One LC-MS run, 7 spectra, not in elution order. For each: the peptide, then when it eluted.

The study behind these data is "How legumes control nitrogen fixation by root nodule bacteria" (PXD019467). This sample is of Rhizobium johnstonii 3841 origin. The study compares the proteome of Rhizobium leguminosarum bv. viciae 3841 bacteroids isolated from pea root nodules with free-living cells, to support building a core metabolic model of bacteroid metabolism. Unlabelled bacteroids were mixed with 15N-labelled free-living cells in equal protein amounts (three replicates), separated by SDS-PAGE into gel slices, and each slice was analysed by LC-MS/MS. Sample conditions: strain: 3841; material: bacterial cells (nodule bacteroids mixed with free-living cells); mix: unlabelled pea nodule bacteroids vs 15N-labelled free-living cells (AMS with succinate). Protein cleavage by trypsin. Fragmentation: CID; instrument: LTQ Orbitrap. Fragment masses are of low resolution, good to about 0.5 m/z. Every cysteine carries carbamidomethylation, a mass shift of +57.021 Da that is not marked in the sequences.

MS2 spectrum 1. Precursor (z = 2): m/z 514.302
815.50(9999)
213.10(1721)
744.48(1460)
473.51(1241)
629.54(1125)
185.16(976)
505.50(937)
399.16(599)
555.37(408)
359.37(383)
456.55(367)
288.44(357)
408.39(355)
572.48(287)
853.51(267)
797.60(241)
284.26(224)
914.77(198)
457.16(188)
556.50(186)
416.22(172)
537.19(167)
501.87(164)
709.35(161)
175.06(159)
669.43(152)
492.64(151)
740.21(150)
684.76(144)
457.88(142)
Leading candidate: IVADGVNALR
Conf.: 0.99
Peak assignments: 185.16 a2, 213.10 b2, 284.26 b3, 288.44 y2, 359.37 y3, 399.16 b4, 408.39 y8^2+, 473.51 y4, 505.50 parent-H2O^2+, 572.48 y5, 629.54 y6, 669.43 b7, 744.48 y7, 797.60 y8-H2O, 815.50 y8, 853.51 b9
RT (min): 32.0

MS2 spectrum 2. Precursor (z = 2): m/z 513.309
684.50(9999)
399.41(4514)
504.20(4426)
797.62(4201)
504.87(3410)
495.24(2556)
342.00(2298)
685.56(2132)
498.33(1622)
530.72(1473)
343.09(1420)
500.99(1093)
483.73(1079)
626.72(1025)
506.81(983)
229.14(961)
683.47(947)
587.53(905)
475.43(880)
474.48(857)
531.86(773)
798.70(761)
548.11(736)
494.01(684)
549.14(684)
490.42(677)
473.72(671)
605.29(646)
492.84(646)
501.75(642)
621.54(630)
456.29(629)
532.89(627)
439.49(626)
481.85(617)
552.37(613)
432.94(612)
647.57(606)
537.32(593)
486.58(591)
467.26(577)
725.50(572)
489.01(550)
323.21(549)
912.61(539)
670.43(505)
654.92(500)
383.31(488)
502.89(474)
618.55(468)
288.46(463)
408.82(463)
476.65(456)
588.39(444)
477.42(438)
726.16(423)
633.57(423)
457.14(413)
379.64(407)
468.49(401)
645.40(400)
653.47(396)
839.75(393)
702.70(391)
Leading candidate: LDLPLWLR
Conf.: 0.99
Peak assignments: 229.14 b2, 288.46 y2, 399.41 y6^2+, 439.49 b4, 474.48 y3, 504.20 parent-H2O^2+, 552.37 b5, 587.53 y4, 588.39 y4 isotope, 684.50 y5, 685.56 y5 isotope, 797.62 y6, 798.70 y6 isotope, 912.61 y7
RT (min): 52.9

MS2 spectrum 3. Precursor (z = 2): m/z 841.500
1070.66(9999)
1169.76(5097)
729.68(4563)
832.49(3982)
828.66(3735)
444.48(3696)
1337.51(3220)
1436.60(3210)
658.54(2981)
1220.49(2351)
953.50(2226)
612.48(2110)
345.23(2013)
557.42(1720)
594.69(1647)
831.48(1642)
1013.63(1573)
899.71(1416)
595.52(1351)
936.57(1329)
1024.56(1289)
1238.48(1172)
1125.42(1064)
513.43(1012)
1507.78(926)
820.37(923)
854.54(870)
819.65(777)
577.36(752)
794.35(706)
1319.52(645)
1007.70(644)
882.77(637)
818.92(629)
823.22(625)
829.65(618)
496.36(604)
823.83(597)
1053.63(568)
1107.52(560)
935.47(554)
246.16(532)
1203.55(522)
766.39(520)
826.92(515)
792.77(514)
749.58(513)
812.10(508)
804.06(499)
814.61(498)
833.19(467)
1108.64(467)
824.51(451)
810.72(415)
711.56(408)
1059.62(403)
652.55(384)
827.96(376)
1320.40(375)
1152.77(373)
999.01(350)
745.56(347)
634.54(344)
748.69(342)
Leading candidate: ALTNLVGNAVATIVVAR
Conf.: 0.99
Peak assignments: 246.16 y2, 345.23 y3, 444.48 y4, 496.36 b5-NH3, 513.43 b5, 557.42 y5, 612.48 b6, 652.55 b7-NH3, 658.54 y6, 711.56 y7-H2O, 729.68 y7, 749.58 y15^2+, 766.39 b8-NH3, 810.72 y8-H2O, 828.66 y8, 829.65 y8 isotope, 832.49 parent-H2O^2+, 854.54 b9, 899.71 y9, 935.47 b10-H2O, 936.57 b10-NH3, 953.50 b10, 1007.70 b11-NH3, 1013.63 y10, 1024.56 b11, 1053.63 y11-NH3, 1070.66 y11, 1107.52 b12-H2O, 1125.42 b12, 1152.77 y12-NH3, 1169.76 y12, 1238.48 b13, 1337.51 b14, 1436.60 b15, 1507.78 b16
RT (min): 53.5

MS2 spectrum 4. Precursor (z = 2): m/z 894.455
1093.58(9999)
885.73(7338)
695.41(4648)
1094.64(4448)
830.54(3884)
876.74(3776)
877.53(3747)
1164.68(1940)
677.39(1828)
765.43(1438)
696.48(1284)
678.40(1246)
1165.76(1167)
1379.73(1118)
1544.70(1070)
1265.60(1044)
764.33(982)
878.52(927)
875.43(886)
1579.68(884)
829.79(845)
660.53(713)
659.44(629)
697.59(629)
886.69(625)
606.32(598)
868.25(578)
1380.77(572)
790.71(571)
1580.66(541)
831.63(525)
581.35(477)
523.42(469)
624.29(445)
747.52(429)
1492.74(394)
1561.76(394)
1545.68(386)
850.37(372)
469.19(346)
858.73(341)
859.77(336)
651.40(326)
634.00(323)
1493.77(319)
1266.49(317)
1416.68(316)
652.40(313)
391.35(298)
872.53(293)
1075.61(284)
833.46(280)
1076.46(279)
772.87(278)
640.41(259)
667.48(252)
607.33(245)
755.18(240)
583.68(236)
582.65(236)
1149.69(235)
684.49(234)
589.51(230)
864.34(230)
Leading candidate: AHSLNTAPTPTGGPNQPK
Conf.: 0.99
Peak assignments: 391.35 b4-H2O, 469.19 y4-NH3, 523.42 b5, 606.32 b6-H2O, 624.29 b6, 640.41 y6, 667.48 a7, 677.39 b7-H2O, 695.41 b7, 696.48 b7 isotope, 764.33 a8, 875.43 b9-H2O, 885.73 parent-H2O^2+, 1075.61 y11-H2O, 1093.58 y11, 1094.64 y11 isotope, 1164.68 y12, 1165.76 y12 isotope, 1265.60 y13, 1266.49 y13 isotope, 1379.73 y14, 1380.77 y14 isotope, 1416.68 b15, 1492.74 y15, 1493.77 y15 isotope, 1544.70 b16, 1545.68 b16 isotope, 1561.76 y16-H2O, 1579.68 y16, 1580.66 y16 isotope
RT (min): 23.5

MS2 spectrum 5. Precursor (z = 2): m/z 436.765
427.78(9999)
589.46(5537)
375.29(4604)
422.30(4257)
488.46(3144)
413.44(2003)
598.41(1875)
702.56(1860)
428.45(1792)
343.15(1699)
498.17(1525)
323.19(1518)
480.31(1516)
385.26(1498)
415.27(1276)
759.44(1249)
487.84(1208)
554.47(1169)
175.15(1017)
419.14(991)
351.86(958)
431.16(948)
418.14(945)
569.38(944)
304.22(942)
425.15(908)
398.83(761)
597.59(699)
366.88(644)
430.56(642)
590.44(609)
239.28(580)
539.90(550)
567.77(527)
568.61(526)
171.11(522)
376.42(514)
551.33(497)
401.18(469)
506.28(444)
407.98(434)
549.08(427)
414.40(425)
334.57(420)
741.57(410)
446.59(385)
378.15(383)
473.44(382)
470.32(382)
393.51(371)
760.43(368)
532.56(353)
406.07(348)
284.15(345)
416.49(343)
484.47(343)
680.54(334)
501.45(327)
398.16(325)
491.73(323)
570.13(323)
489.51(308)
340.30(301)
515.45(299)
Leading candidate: LGLTIAER
Conf.: 0.99
Peak assignments: 171.11 b2, 175.15 y1, 284.15 b3, 304.22 y2, 351.86 y6^2+, 375.29 y3, 376.42 y3 isotope, 385.26 b4, 427.78 parent-H2O^2+, 480.31 b5-H2O, 488.46 y4, 489.51 y4 isotope, 498.17 b5, 551.33 b6-H2O, 569.38 b6, 589.46 y5, 590.44 y5 isotope, 680.54 b7-H2O, 702.56 y6, 759.44 y7, 760.43 y7 isotope
RT (min): 35.6

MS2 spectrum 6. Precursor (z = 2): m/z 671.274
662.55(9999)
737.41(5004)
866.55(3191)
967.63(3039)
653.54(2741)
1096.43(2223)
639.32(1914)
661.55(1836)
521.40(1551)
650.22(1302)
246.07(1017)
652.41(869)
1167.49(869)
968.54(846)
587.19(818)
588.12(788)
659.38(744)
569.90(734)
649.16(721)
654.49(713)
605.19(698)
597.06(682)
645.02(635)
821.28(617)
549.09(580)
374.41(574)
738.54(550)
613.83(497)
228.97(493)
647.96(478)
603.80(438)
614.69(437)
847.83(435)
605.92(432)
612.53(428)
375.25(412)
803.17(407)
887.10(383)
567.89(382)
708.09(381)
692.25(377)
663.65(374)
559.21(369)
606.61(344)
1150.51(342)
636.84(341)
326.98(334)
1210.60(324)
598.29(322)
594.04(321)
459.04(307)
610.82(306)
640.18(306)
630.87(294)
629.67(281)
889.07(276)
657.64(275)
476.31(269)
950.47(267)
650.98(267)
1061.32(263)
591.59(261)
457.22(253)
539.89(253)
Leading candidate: MNETESEM[Oxidation]QAR
Conf.: 0.99
Peak assignments: 246.07 b2 or y2, 374.41 y3, 459.04 b4-NH3, 476.31 b4, 521.40 y4, 587.19 b5-H2O, 605.19 b5, 650.22 y5, 662.55 parent-H2O^2+, 692.25 b6, 737.41 y6, 738.54 y6 isotope, 803.17 b7-H2O, 821.28 b7, 866.55 y7, 967.63 y8, 968.54 y8 isotope, 1096.43 b9 or y9, 1150.51 b10-NH3, 1167.49 b10, 1210.60 y10
RT (min): 19.0

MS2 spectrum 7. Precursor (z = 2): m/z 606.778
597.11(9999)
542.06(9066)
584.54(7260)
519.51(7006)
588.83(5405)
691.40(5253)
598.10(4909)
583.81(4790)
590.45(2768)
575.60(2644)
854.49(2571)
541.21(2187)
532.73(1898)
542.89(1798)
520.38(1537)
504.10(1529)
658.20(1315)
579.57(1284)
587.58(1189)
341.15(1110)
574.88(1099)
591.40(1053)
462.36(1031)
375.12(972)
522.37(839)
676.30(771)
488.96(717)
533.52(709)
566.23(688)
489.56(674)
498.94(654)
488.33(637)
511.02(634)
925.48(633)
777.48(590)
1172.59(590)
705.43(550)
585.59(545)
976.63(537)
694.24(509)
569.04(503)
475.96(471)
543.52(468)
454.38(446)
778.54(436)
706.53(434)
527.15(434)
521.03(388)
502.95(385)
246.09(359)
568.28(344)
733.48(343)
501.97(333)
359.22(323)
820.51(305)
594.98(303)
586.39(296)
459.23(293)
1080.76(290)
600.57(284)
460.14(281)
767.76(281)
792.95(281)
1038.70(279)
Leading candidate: ESAAYTAGSEAR
Conf.: 0.99
Peak assignments: 341.15 b4-H2O, 359.22 b4, 375.12 y3, 462.36 y4, 498.94 y10^2+, 519.51 y5, 520.38 y5 isotope, 522.37 b5, 590.45 y6, 591.40 y6 isotope, 691.40 y7, 733.48 b8-H2O, 820.51 b9-H2O, 854.49 y8, 925.48 y9
RT (min): 21.2